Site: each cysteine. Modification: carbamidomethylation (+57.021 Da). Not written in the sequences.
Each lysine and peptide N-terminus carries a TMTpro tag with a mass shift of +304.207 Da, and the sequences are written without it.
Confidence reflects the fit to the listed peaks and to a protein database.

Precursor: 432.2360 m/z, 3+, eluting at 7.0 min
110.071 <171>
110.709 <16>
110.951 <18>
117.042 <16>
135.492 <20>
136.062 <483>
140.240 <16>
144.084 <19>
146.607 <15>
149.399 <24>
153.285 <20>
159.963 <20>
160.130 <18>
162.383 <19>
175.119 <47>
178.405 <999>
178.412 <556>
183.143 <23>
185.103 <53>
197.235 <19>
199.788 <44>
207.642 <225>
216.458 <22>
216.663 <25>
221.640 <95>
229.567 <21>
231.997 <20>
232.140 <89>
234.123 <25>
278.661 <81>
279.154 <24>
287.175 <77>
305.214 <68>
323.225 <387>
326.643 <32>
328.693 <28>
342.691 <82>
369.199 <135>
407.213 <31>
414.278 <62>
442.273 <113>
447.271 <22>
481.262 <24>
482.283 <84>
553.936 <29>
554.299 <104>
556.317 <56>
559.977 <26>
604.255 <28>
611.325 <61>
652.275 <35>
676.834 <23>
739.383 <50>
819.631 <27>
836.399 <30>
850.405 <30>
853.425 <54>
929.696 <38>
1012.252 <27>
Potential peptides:
- HNQELHGR, confident, 99%
Molecular formula: C48[13C]7H88N18[15N]2O16
Mass error: -0.1 ppm
Source protein: TRIO and F-actin-binding protein (TRIOBP, Q9H2D6)
Protein positions: 2243-2250
Precursor neutral mass: 1293.686 Da
Residues the ladder does not order: none
Assignments:
| m/z | ion |
|---|---|
| 110.071 | immonium H |
| 175.119 | y1 |
| 185.103 | y3++ |
| 221.640 | b1++ |
| 232.140 | y2 |
| 278.661 | b2++ |
| 305.214 | cleaved tag |
| 342.691 | b3++ |
| 369.199 | y3 |
| 407.213 | b4++ |
| 414.278 | a1 |
| 442.273 | b1 |
| 482.283 | y4 |
| 556.317 | b2 |
| 611.325 | y5 |
| 739.383 | y6 |
| 836.399 | y7-NH3 |
| 853.425 | y7 |

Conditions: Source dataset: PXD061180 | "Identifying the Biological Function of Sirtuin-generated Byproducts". Derived from Homo sapiens. Sample conditions: strain: HCT116; material: cell lysate; extract: soluble fraction after 48-58 °C heat gradient; multiplexed treatments: water control, O-acetyl-ADP-ribose, ADP-ribose, nicotinamide, NAD, AMP (1 mM each). Proteins were subjected to digestion with trypsin. The spectra come from Orbitrap Fusion Lumos, and fragmentation was by HCD.